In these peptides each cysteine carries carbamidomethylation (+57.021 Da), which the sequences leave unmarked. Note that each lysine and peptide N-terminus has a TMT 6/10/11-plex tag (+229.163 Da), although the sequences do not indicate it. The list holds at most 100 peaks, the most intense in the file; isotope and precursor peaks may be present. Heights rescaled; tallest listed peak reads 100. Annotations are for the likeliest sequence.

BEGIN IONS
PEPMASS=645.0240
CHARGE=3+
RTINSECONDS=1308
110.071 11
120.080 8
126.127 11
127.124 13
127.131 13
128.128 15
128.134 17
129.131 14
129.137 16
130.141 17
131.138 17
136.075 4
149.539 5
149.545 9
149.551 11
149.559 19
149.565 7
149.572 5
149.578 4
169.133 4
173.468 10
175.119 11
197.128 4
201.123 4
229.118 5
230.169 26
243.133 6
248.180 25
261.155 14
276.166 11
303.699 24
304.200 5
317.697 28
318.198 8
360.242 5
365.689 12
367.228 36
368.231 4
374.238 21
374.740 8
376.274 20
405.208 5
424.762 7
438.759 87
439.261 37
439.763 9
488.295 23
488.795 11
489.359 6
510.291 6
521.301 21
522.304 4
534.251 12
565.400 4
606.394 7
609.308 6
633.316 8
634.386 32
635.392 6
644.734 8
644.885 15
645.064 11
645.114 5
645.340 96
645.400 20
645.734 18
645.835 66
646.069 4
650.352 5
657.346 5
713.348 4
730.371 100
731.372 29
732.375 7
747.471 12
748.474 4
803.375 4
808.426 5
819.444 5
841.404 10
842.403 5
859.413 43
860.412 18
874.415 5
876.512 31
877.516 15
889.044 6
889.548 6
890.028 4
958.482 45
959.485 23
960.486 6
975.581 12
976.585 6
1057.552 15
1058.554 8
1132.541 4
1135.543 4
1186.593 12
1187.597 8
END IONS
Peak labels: y1 at 175.119, y2 at 276.166, y3 at 405.208, y4 at 534.251, y5 at 633.316, y6 at 730.371, y6²⁺ at 365.689, y7 at 859.413, y8 at 958.482, y9 at 1057.552, y10 at 1186.593, b1 at 367.228, b3 at 521.301, b3²⁺ at 261.155, b4 at 634.386, b4²⁺ at 317.697, b5 at 747.471, b5²⁺ at 374.238, b6 at 876.512, b6²⁺ at 438.759, b7 at 975.581, b7²⁺ at 488.295, y6-NH3 at 713.348, y7-H2O at 841.404, a4 at 606.394, internal-PV-CO at 169.133, internal-PV at 197.128, internal-EV-CO at 201.123, internal-EV at 229.118, internal-LE at 243.133, internal-PGILE at 510.291, imm H at 110.071, tag ion at 230.169, reporter ion at 126.127, reporter ion at 127.124, reporter ion at 127.131, reporter ion at 128.128, reporter ion at 128.134, reporter ion at 129.131, reporter ion at 129.137, reporter ion at 130.141, reporter ion at 131.138, b4²⁺ iso1 at 318.198, b1 iso1 at 368.231, b5²⁺ iso1 at 374.740, b6²⁺ iso1 at 439.261, b6²⁺ iso2 at 439.763, b7²⁺ iso1 at 488.795, b3 iso1 at 522.304, b4 iso1 at 635.392, y6 iso1 at 731.372, y6 iso2 at 732.375, b5 iso1 at 748.474, y7-H2O iso1 at 842.403, y7 iso1 at 860.412, b6 iso1 at 877.516, y8 iso1 at 959.485, y8 iso2 at 960.486, b7 iso1 at 976.585, y9 iso1 at 1058.554, y10 iso1 at 1187.597
Possible peptides:
* HPGILEVVEPVEETR | 99%
Chemical formula: C83[13C]4H142N21[15N]O27
Explained intensity: 68%
Backbone bonds with an ion: 13 of 14
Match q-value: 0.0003
Protein match: Protein kinase domain-containing protein (CTHT_0042880, G0SAN2)
Measured neutral mass: 1932.050 Da
Stretches of unproven order: P2-G3

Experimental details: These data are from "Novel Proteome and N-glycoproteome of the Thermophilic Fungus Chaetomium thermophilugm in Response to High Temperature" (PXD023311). Taxon: Thermochaetoides thermophila. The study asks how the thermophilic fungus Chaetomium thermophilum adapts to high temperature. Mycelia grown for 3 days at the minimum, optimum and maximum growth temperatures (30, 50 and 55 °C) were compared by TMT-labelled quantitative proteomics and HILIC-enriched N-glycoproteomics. Sample conditions: strain: CGMCC 3.17990; material: mycelium; medium: CCM medium; time: 3 days growth; temperature: 30, 50 and 55 °C mixed in one TMT set; fraction: 4. Proteins were digested with trypsin. Mass spectrometer: Q Exactive Plus. Fragmentation method: HCD.